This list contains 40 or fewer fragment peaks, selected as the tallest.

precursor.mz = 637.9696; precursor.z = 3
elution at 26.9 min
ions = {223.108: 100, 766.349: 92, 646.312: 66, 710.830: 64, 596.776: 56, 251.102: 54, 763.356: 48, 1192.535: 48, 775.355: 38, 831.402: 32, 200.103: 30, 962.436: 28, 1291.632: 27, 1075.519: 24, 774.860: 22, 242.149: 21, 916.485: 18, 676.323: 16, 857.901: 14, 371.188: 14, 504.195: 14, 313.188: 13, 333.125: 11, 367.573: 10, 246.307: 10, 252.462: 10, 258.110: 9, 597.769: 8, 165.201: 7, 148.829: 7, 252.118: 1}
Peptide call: SYIQEVGGSEVSDEERK (probable)
Modifications: none
Molecular formula: C79H126N22O33
Monoisotopic mass: 1910.8858 Da
Precursor mass error: +0.6 ppm
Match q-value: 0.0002
Residues the ladder does not order: S1-Y2, G7-V11, D13-K17
Marked peaks: 223.11 = a2 | 242.15 = int IQ | 251.10 = b2 | 258.11 = int QE | 596.78 = y11 2+ | 646.31 = y12 2+ | 676.32 = y5 | 710.83 = y13 2+ | 763.36 = y6 | 766.35 = y14-NH3 2+ | 774.86 = y14 2+ | 775.36 = y14 2+ 13C | 831.40 = y15 2+ | 1192.54 = y11

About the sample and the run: The sample was taken from Arabidopsis thaliana. Proteolysis: trypsin.